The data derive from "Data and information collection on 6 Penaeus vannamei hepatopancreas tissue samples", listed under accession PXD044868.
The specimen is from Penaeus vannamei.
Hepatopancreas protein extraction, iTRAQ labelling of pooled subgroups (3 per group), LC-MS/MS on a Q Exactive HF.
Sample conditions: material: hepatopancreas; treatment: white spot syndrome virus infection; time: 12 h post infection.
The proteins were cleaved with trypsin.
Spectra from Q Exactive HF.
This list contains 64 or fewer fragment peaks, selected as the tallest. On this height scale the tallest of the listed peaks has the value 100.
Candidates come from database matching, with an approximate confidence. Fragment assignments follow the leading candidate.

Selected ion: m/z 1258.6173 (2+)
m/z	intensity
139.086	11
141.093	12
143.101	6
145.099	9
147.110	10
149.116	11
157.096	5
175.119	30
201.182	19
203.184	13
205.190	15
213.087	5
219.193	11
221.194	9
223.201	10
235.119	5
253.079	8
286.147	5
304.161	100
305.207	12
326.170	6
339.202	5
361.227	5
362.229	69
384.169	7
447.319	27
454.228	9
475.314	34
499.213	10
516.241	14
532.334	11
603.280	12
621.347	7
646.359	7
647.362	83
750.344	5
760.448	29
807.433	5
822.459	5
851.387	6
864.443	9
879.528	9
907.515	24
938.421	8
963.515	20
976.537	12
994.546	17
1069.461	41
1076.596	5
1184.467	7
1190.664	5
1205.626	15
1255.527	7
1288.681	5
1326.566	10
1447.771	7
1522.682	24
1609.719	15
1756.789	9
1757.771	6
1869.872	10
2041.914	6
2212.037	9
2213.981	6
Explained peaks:
ion	m/z
y2	304.161
b4	647.362
b1	362.229
y9	1069.461
b2	475.314
y1	175.119
b5	760.448
a2	447.319
b6	907.515
y14	1522.682
b7	994.546
y15	1609.719
y4	516.241
b7-H2O	976.537
y5	603.280
b3	532.334
y17	1869.872
y12	1326.566
y4-NH3	499.213
y16	1756.789
a6	879.528
internal-PVAAD	454.228
y8	938.421
y10	1184.467
y11	1255.527
b12	1447.771
y19	2041.914
y7	851.387
b9	1190.664
y6	750.344
internal-PD	213.087
internal-PVAA	339.202
y2-H2O	286.147
Leading candidate: (+304.21)-GIGDLFSPVAADMSTFSPDER
Estimated confidence: secure, 99%
Not ruled out: none
PTMs: an iTRAQ 8-plex tag on the N-terminus; Elemental formula: C103[13C]7H170N27[15N]O37S; Mass error: -0.3 ppm; Explained intensity: 70%; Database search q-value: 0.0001; Peptide ends: one end was not made by the enzyme